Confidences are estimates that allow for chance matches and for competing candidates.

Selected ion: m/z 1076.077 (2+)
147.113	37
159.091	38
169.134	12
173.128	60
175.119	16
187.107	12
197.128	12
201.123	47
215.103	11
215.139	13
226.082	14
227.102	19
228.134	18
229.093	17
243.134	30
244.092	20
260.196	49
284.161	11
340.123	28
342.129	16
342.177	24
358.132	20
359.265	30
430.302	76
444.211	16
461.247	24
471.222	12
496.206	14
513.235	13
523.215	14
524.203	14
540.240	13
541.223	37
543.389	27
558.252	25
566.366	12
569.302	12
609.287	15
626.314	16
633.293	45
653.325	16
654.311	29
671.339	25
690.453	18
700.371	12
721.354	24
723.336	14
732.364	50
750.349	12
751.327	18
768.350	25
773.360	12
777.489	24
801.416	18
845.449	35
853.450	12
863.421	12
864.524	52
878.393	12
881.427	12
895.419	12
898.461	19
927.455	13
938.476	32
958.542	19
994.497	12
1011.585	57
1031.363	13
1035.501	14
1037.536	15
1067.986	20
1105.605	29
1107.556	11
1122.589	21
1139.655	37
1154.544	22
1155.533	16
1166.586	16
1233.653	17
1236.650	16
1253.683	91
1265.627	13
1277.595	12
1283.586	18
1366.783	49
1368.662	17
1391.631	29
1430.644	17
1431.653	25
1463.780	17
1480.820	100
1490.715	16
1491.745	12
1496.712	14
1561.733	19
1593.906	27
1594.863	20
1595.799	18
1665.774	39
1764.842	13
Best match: SIENNLNLNQFSSFIAVIK - 99%
Chemical formula: C97H155N25O30
Calculated monoisotopic mass: 2150.1372 Da
Explained intensity: 51%
Cleavages seen: 16 of 18
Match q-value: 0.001
Source protein: SCY1-like protein 2 (Scyl2, A0A0G2JVC2)
Taxon: Rattus norvegicus
Assigned peaks: y1 147.113, a2 173.128, b2 201.123, int(IE-28) 215.139, int(EN-18) 226.082, int(NL) 228.134, int(NN) 229.093, int(IE) 243.134, int(EN) 244.092, y2 260.196, int(NNL) 342.177, y3 359.265, y4 430.302, b4 444.211, int(IENN) 471.222, b5-18 540.240, b5-17 541.223, y5 543.389, b5 558.252, b6-18 653.325, b6-17 654.311, b6 671.339, y6 690.453, b7-17 768.350, y7 777.489, y8 864.524, b8-17 881.427, b8 898.461, b9-18 994.497, y9 1011.585, y10 1139.655, y11-17 1236.650, y11 1253.683, y12 1366.783, y13-17 1463.780, y13 1480.820, y14 1593.906

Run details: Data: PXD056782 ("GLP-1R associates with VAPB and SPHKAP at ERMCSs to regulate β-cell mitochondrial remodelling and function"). The biological material was derived from Rattus norvegicus. The sample: material: beta cell line (insulinoma cells); extract: anti-FLAG co-immunoprecipitate, on-bead tryptic digest. For digestion, trypsin was used. Tandem mass spectra were obtained on Q Exactive by means of HCD fragmentation.